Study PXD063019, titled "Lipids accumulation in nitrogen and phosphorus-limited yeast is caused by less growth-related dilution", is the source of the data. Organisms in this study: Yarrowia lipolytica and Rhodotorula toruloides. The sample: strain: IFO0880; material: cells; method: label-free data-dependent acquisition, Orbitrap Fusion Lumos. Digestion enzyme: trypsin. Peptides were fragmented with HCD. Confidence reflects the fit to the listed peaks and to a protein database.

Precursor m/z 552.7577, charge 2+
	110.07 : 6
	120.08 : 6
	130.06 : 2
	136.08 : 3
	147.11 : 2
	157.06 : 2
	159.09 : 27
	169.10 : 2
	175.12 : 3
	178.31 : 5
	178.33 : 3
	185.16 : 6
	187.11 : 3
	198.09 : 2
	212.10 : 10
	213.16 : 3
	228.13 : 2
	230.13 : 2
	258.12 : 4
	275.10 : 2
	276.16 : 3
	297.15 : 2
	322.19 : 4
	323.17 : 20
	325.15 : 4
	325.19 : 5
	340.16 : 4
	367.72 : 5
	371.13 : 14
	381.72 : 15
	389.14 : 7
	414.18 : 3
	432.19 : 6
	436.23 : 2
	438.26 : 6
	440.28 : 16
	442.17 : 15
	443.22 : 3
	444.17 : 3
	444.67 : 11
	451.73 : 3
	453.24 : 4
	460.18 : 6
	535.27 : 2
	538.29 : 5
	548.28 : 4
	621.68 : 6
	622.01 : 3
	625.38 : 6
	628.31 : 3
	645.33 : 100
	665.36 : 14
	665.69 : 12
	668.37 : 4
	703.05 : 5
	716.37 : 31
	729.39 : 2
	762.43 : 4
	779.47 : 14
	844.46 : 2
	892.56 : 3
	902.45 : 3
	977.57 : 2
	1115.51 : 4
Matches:
* N[Deamidated]SWAPPEFR [almost certain, 99%]
Mods: deamidation on N1
Mass error: -2.5 ppm
Bond coverage: 6 of 8
Neutral mass: 1103.501 Da
Residues the ladder does not order: N1-S2, P6-E7
Fragment matches:
	110.07 : 6 (?)
	120.08 : 6 (immonium F)
	130.06 : 2 (?)
	136.08 : 3 (?)
	147.11 : 2 (?)
	157.06 : 2 (?)
	159.09 : 27 (immonium W)
	169.10 : 2 (internal AP)
	175.12 : 3 (y1+)
	178.31 : 5 (?)
	178.33 : 3 (?)
	185.16 : 6 (?)
	187.11 : 3 (?)
	198.09 : 2 (?)
	212.10 : 10 (?)
	213.16 : 3 (?)
	228.13 : 2 (?)
	230.13 : 2 (internal WA-CO)
	258.12 : 4 (internal WA)
	275.10 : 2 (?)
	276.16 : 3 (?)
	297.15 : 2 (?)
	322.19 : 4 (y2+)
	323.17 : 20 (y5++)
	325.15 : 4 (?)
	325.19 : 5 (?)
	340.16 : 4 (?)
	367.72 : 5 (?)
	371.13 : 14 (b3-H2O+)
	381.72 : 15 (?)
	389.14 : 7 (b3+)
	414.18 : 3 (?)
	432.19 : 6 (a4+)
	436.23 : 2 (?)
	438.26 : 6 (?)
	440.28 : 16 (?)
	442.17 : 15 (b4-H2O+)
	443.22 : 3 (y7-NH3++)
	444.17 : 3 (?)
	444.67 : 11 (?)
	451.73 : 3 (y7++)
	453.24 : 4 (?)
	460.18 : 6 (b4+)
	535.27 : 2 (?)
	538.29 : 5 (?)
	548.28 : 4 (y4+)
	621.68 : 6 (?)
	622.01 : 3 (?)
	625.38 : 6 (?)
	628.31 : 3 (y5-NH3+)
	645.33 : 100 (y5+)
	665.36 : 14 (?)
	665.69 : 12 (?)
	668.37 : 4 (?)
	703.05 : 5 (?)
	716.37 : 31 (y6+)
	729.39 : 2 (?)
	762.43 : 4 (?)
	779.47 : 14 (?)
	844.46 : 2 (?)
	892.56 : 3 (?)
	902.45 : 3 (y7+)
	977.57 : 2 (?)
	1115.51 : 4 (?)